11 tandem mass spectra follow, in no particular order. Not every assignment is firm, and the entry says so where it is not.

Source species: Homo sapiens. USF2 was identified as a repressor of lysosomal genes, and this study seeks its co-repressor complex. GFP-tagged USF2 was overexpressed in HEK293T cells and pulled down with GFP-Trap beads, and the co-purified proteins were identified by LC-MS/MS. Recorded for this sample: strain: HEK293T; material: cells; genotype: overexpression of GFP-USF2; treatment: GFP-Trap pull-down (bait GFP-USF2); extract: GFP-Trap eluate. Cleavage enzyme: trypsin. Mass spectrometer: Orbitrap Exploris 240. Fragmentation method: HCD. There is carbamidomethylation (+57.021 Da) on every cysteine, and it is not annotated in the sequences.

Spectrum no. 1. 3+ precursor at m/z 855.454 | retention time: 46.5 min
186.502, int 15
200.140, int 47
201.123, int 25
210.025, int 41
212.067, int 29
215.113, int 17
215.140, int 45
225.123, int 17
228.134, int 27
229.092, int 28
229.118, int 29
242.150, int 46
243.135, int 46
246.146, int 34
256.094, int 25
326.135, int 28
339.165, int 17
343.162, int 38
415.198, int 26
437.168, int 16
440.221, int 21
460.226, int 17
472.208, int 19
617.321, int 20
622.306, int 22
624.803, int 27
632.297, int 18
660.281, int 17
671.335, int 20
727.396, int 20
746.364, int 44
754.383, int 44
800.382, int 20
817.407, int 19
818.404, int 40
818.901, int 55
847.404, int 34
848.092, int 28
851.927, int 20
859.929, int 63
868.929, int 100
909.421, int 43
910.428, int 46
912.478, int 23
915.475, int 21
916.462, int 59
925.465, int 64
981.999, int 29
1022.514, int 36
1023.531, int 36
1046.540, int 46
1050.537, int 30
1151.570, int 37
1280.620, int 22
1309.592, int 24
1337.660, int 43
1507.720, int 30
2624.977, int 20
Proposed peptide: AKEENVEIHQTLDQTLLELNNL
Match confidence: 0.90
Theoretical neutral mass: 2563.3130 Da
Cleavages seen: 11 of 21
Annotation: [(246.146, "y2"), (200.140, "b2"), (671.335, "b6"), (800.382, "b7"), (1050.537, "b9"), (1507.720, "b13"), (754.383, "b13^2+"), (818.404, "b14^2+"), (868.929, "b15^2+"), (925.465, "b16^2+"), (981.999, "b17^2+"), (1046.540, "b18^2+"), (228.134, "y2-18"), (229.118, "y2-17"), (343.162, "y3-17"), (440.221, "b4-18"), (859.929, "b15-18^2+"), (916.462, "b16-18^2+"), (1151.570, "b20-17^2+"), (215.140, "internal-TL"), (225.123, "internal-EI-18"), (229.092, "internal-NN"), (243.135, "internal-EI"), (472.208, "internal-EENV"), (818.901, "b14^2+ isotope")]

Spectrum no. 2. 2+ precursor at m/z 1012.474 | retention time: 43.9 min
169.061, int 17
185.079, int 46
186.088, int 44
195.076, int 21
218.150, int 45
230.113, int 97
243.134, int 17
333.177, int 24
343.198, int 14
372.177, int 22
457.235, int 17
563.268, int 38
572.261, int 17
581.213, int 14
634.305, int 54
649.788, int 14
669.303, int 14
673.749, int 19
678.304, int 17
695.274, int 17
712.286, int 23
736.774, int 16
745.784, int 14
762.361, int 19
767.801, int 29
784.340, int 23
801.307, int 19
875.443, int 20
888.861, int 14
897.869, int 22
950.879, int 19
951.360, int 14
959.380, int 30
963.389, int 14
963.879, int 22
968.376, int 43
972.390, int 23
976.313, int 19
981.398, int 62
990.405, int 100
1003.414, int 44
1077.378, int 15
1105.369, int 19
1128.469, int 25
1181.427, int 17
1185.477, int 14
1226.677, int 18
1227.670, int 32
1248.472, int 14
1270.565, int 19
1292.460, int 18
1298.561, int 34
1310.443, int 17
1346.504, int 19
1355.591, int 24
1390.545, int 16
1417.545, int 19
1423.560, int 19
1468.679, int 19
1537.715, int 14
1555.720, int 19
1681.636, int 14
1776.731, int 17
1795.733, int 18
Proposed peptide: NWRDPDQTDGLGLSYLSS
Match confidence: 0.99
Theoretical neutral mass: 2022.9283 Da
Cleavages seen: 10 of 17
Annotation: [(457.235, "b3"), (572.261, "b4"), (669.303, "b5"), (784.340, "b6"), (1128.469, "b9"), (1185.477, "b10"), (1298.561, "b11"), (649.788, "b11^2+"), (1355.591, "b12"), (678.304, "b12^2+"), (1468.679, "b13"), (1555.720, "b14"), (1537.715, "b14-18")]

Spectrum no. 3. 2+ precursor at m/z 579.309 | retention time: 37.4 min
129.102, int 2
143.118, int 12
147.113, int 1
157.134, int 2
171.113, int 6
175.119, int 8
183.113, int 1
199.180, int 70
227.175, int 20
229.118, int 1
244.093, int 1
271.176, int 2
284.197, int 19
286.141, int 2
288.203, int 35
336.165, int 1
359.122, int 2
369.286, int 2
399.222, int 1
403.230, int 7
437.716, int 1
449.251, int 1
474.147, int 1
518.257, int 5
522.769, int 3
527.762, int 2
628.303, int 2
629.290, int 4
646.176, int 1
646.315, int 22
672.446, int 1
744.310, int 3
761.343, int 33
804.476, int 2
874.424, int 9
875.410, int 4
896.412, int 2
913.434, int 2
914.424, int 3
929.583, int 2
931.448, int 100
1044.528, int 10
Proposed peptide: LLGLDQDDLR
Match confidence: 0.99
Theoretical neutral mass: 1156.6088 Da
Cleavages seen: 9 of 9
Annotation: [(175.119, "y1"), (288.203, "y2"), (403.230, "y3"), (518.257, "y4"), (646.315, "y5"), (761.343, "y6"), (874.424, "y7"), (437.716, "y7^2+"), (931.448, "y8"), (1044.528, "y9"), (522.769, "y9^2+"), (227.175, "b2"), (284.197, "b3"), (271.176, "y2-17"), (628.303, "y5-18"), (629.290, "y5-17"), (744.310, "y6-17"), (913.434, "y8-18"), (914.424, "y8-17"), (199.180, "a2"), (143.118, "internal-LG-28"), (171.113, "internal-LG"), (229.118, "internal-LD"), (244.093, "internal-DQ"), (286.141, "internal-GLD"), (359.122, "internal-DQD"), (399.222, "internal-LGLD"), (474.147, "internal-DQDD")]

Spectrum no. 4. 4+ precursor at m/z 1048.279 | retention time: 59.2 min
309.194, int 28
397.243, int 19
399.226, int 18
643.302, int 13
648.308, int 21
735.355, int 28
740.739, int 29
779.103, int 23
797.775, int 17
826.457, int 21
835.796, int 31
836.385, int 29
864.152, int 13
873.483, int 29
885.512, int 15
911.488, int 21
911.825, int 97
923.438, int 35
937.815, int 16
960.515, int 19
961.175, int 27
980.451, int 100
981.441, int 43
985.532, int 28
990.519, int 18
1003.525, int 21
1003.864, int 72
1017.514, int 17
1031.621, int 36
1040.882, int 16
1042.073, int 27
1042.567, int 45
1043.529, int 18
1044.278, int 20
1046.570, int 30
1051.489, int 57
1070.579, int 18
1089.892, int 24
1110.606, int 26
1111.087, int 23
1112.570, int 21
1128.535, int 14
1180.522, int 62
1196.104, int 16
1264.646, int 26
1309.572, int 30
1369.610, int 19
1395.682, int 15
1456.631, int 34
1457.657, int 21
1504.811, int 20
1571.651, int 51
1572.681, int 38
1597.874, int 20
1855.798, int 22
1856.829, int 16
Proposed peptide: IGLDDEEKLDLFRVVAGVLHLGNIDFEEAGSTSGGCNLK selected as M+2
Match confidence: 0.85
Alternatives: IGLDDEEKLDLFRVVAGVLHLGN[Deamidated]IDFEEAGSTSGGCNLK selected as M+1, 0.05
Theoretical neutral mass: 4187.0845 Da
Cleavages seen: 17 of 38
Annotation (first sequence): [(648.308, "y6"), (735.355, "y7"), (836.385, "y8"), (923.438, "y9"), (980.451, "y10"), (1051.489, "y11"), (1180.522, "y12"), (1309.572, "y13"), (1456.631, "y14"), (1571.651, "y15"), (1855.798, "y18"), (399.226, "b4"), (643.302, "b6"), (1128.535, "b10"), (985.532, "b18^2+"), (1042.073, "b19^2+"), (1110.606, "b20^2+"), (740.739, "b20^3+"), (911.488, "b25^3+"), (960.515, "b26^3+"), (1504.811, "b27^2+"), (1003.525, "b27^3+"), (1043.529, "precursor-17^4+"), (911.825, "b25^3+ isotope"), (1003.864, "b27^3+ isotope"), (1042.567, "b19^2+ isotope")]

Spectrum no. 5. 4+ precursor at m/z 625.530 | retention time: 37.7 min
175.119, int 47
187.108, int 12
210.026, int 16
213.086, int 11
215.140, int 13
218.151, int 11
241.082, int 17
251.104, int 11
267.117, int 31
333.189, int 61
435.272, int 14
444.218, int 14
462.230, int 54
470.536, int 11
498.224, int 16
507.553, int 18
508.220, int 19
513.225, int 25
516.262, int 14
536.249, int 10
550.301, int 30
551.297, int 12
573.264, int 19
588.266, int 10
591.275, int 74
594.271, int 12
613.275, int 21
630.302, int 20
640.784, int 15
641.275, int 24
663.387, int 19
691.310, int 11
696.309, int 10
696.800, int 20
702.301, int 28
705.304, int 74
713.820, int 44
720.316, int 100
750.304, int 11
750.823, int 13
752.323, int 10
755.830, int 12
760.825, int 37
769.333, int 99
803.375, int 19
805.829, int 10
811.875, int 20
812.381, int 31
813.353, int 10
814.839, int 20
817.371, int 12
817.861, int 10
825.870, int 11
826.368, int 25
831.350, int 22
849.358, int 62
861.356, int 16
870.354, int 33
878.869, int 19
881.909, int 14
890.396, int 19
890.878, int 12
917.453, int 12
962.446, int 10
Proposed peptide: KMQQNIQELEEQLEEEESAR with a calcium ion in place of two protons (+37.947 Da) (unlocalised)
Match confidence: 0.90
Annotation: [(175.119, "y1"), (333.189, "y3"), (462.230, "y4"), (591.275, "y5"), (720.316, "y6"), (849.358, "y7"), (962.446, "y8"), (814.839, "y13^2+"), (878.869, "y14^2+"), (516.262, "b4"), (630.302, "b5"), (640.784, "b10^2+"), (705.304, "b11^2+"), (769.333, "b12^2+"), (825.870, "b13^2+"), (890.396, "b14^2+"), (444.218, "y4-18"), (573.264, "y5-18"), (702.301, "y6-18"), (831.350, "y7-18"), (805.829, "y13-18^2+"), (870.354, "y14-17^2+"), (613.275, "b5-17"), (696.309, "b11-18^2+"), (696.800, "b11-17^2+"), (760.825, "b12-17^2+"), (817.371, "b13-17^2+")]

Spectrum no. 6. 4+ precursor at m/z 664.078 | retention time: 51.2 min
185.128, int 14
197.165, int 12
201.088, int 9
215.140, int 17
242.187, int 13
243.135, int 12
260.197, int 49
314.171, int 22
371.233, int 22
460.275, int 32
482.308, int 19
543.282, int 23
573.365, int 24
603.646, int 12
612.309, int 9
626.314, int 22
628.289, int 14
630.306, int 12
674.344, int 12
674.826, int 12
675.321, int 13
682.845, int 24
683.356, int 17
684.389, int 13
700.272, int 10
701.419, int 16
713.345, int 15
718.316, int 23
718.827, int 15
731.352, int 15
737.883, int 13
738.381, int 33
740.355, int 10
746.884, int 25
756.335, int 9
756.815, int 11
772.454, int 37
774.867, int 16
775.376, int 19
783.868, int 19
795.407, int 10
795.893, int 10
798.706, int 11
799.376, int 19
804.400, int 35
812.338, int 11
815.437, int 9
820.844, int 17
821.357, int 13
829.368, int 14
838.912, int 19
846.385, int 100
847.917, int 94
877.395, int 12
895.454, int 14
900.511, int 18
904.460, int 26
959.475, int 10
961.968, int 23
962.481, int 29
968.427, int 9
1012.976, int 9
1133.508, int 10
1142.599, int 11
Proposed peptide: KLEGDSTDLSDQIAELQAQIAELK and a calcium ion in place of two protons (+37.947 Da), position not fixed by the fragments
Match confidence: 0.90
Annotation: [(260.197, "y2"), (460.275, "y4"), (573.365, "y5"), (701.419, "y6"), (772.454, "y7"), (900.511, "y8"), (626.314, "y11^2+"), (682.845, "y12^2+"), (746.884, "y13^2+"), (804.400, "y14^2+"), (847.917, "y15^2+"), (904.460, "y16^2+"), (961.968, "y17^2+"), (242.187, "b2"), (371.233, "b3"), (543.282, "b5"), (630.306, "b6"), (731.352, "b7"), (846.385, "b8"), (959.475, "b9"), (820.844, "b15^2+"), (877.395, "b16^2+"), (684.389, "y6-17"), (674.344, "y12-17^2+"), (737.883, "y13-18^2+"), (738.381, "y13-17^2+"), (795.407, "y14-18^2+"), (795.893, "y14-17^2+"), (838.912, "y15-18^2+"), (895.454, "y16-18^2+"), (1133.508, "y21-17^2+"), (612.309, "b6-18"), (713.345, "b7-18"), (829.368, "b8-17"), (812.338, "b15-17^2+"), (968.427, "b18-17^2+"), (185.128, "internal-IA"), (201.088, "internal-AE"), (215.140, "internal-LE-28"), (243.135, "internal-LE"), (314.171, "internal-IAE")]

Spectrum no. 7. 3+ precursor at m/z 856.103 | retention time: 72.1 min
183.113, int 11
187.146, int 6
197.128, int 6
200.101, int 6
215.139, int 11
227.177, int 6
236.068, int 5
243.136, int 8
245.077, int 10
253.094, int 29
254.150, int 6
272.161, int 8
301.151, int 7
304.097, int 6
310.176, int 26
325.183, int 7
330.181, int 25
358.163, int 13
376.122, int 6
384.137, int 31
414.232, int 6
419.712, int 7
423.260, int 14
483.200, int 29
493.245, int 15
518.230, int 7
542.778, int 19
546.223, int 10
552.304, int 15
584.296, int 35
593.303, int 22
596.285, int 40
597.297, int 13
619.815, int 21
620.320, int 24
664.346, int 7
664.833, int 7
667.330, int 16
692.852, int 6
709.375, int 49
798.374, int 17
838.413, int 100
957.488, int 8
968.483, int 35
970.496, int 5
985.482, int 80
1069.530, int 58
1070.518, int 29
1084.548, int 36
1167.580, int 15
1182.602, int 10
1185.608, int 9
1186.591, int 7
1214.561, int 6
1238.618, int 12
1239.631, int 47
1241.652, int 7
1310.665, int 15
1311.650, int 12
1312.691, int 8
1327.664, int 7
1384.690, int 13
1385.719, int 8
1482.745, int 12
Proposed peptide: no reliable match

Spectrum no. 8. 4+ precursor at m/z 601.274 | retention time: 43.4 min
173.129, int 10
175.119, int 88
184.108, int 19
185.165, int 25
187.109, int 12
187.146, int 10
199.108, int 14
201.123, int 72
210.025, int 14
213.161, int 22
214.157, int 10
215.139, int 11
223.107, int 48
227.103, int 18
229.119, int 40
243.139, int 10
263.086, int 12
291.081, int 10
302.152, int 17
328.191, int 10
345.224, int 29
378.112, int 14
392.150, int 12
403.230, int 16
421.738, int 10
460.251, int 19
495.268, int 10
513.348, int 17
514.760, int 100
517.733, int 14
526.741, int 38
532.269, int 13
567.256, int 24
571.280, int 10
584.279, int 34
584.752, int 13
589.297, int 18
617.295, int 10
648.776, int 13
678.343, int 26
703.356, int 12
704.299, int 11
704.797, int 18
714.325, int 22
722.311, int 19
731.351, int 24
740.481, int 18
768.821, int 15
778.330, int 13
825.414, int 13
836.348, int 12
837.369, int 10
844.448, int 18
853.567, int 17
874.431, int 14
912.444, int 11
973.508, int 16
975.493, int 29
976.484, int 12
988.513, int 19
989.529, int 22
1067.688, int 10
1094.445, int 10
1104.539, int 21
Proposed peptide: NPPGFAFVEFEDPRDAEDAVR plus an aluminium ion in place of three protons (+23.958 Da), site not determined
Match confidence: 0.40
Annotation: [(175.119, "y1"), (345.224, "y3"), (460.251, "y4"), (589.297, "y5"), (514.760, "y9^2+"), (648.776, "y11^2+"), (722.311, "y12^2+"), (836.348, "y14^2+"), (584.279, "b6"), (731.351, "b7"), (571.280, "y5-18"), (567.256, "b6-17"), (714.325, "b7-17"), (184.108, "a2"), (703.356, "a7"), (302.152, "internal-PGF")]

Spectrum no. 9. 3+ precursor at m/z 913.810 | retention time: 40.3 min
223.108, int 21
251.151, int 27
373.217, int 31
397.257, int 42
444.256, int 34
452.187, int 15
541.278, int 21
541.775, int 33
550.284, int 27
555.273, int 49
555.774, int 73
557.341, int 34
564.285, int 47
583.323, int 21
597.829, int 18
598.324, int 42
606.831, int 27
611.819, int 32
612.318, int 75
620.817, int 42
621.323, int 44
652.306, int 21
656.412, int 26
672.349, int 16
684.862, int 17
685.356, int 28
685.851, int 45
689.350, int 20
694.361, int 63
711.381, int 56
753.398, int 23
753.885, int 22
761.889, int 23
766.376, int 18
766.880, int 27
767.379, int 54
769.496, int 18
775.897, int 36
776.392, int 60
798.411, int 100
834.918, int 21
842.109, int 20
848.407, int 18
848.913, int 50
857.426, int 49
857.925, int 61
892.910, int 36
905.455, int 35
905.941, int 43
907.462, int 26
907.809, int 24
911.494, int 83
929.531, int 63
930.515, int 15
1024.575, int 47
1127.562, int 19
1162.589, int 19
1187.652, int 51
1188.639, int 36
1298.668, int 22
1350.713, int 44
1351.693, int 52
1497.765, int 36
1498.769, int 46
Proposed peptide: QAKEERTFHIFYYLLSGAGEHLK selected as M+2
Match confidence: 0.90
Theoretical neutral mass: 2736.4024 Da
Cleavages seen: 10 of 22
Annotation: [(397.257, "y3"), (583.323, "y5"), (711.381, "y7"), (798.411, "y8"), (911.494, "y9"), (1024.575, "y10"), (1187.652, "y11"), (1350.713, "y12"), (1497.765, "y13"), (1127.562, "b9"), (564.285, "b9^2+"), (620.817, "b10^2+"), (694.361, "b11^2+"), (775.897, "b12^2+"), (857.426, "b13^2+"), (555.273, "b9-18^2+"), (555.774, "b9-17^2+"), (611.819, "b10-18^2+"), (612.318, "b10-17^2+"), (685.356, "b11-18^2+"), (685.851, "b11-17^2+"), (766.880, "b12-18^2+"), (767.379, "b12-17^2+"), (848.407, "b13-18^2+"), (848.913, "b13-17^2+"), (905.455, "b14-17^2+"), (1162.589, "b20-17^2+"), (907.462, "precursor-17^3+"), (251.151, "internal-HI"), (621.323, "b10^2+ isotope"), (776.392, "b12^2+ isotope"), (857.925, "b13^2+ isotope"), (1498.769, "y13 isotope")]

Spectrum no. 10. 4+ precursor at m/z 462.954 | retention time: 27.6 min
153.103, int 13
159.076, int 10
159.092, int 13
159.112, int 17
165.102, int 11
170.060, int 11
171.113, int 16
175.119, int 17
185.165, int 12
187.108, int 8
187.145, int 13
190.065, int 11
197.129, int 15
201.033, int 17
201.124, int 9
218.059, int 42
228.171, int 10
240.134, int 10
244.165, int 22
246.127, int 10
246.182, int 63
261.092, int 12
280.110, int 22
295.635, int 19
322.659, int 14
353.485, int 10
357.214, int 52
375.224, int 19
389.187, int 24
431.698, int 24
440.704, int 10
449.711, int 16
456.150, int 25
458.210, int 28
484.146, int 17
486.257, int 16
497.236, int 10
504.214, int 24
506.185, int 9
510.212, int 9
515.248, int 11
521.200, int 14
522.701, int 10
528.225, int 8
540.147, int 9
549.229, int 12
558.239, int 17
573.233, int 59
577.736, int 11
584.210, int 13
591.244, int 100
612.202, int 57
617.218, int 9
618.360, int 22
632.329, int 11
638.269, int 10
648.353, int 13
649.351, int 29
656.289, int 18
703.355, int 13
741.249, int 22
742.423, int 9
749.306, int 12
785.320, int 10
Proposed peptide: KMEDSVGCLETAEEVK, carrying an aluminium ion in place of three protons (+23.958 Da) at an undetermined site
Match confidence: 0.40
Annotation: [(246.182, "y2"), (375.224, "y3"), (528.225, "y4"), (389.187, "b3"), (504.214, "b4"), (591.244, "b5"), (228.171, "y2-18"), (357.214, "y3-18"), (510.212, "y4-18"), (573.233, "b5-18")]

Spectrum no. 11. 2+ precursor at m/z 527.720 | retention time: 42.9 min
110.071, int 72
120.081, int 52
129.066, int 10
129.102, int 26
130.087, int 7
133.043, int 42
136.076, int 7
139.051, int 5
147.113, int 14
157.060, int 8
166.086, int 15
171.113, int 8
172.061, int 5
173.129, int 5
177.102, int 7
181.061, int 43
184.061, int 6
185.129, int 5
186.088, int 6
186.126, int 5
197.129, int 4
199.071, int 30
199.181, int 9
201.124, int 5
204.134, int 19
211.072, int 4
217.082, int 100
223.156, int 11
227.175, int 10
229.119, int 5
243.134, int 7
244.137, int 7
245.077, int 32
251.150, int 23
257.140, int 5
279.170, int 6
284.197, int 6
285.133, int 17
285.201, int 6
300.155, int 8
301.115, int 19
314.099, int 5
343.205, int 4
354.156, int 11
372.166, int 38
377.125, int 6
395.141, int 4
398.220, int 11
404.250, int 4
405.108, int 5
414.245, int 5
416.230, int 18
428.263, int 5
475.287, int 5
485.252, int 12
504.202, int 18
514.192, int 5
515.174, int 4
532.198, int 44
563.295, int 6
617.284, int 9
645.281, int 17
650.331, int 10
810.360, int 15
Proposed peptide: DECSFHIF
Match confidence: 0.90
Theoretical neutral mass: 1053.4226 Da
Cleavages seen: 6 of 7
Annotation: [(166.086, "y1"), (279.170, "y2"), (416.230, "y3"), (563.295, "y4"), (650.331, "y5"), (810.360, "y6"), (245.077, "b2"), (405.108, "b3"), (398.220, "y3-18"), (217.082, "a2"), (354.156, "internal-SFH-18"), (372.166, "internal-SFH"), (377.125, "internal-CSF-18"), (395.141, "internal-CSF"), (485.252, "internal-SFHI"), (532.198, "internal-CSFH"), (110.071, "imm(H)"), (120.081, "imm(F)"), (133.043, "imm(C(cam))")]